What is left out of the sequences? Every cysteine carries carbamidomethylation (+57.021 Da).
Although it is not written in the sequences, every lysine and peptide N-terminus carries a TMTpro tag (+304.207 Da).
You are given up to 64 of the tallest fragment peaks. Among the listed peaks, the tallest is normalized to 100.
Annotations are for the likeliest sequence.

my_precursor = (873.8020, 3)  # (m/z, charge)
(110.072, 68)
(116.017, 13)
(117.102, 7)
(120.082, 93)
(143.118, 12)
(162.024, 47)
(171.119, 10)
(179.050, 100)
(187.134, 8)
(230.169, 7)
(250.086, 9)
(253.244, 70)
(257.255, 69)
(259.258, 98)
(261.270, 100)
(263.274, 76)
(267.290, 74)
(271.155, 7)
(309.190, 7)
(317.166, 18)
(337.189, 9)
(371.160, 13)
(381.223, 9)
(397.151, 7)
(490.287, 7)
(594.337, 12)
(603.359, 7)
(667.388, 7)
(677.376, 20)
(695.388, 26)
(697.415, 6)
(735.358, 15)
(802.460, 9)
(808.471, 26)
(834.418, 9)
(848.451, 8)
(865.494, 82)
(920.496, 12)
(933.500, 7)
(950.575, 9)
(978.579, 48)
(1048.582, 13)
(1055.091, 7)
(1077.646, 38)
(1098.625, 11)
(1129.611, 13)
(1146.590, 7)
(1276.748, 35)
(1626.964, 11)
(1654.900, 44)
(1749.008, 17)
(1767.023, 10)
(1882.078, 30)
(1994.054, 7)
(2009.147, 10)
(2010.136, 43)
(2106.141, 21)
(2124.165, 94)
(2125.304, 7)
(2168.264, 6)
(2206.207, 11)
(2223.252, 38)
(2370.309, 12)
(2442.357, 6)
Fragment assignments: {"y1": 179.050, "y2": 250.086, "y3": 397.151, "b3": 594.337, "b4": 695.388, "b5": 808.471, "b6": 865.494, "b7": 978.579, "b8": 1077.646, "b10": 1276.748, "b16": 1882.078, "b17": 2010.136, "b18": 2124.165, "b19": 2223.252, "b20": 2370.309, "b4-H2O": 677.376, "b18-H2O": 2106.141, "b19-NH3": 2206.207, "Imm-H": 110.072, "Imm-F": 120.082}
Peptide call: STTTIGLVQALGAHLNQNVFAC
ID confidence: 0.99
Mods: only the fixed ones
Molecular formula: C108[13C]7H188N30[15N]2O35S
Precursor mass error: +1.2 ppm
Matched intensity: 47%
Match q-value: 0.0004
Measured neutral mass: 2618.384 Da

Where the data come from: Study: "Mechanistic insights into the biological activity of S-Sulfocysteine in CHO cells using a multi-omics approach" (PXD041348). The sample was sourced from Cricetulus griseus. Recorded for this sample: run type: fraction series; strain: CHO-K1 GS; material: cells; extract: tryptic peptides, high pH reversed-phase fraction; fraction: fraction 4. Digestion: trypsin. Data were collected on timsTOF Pro.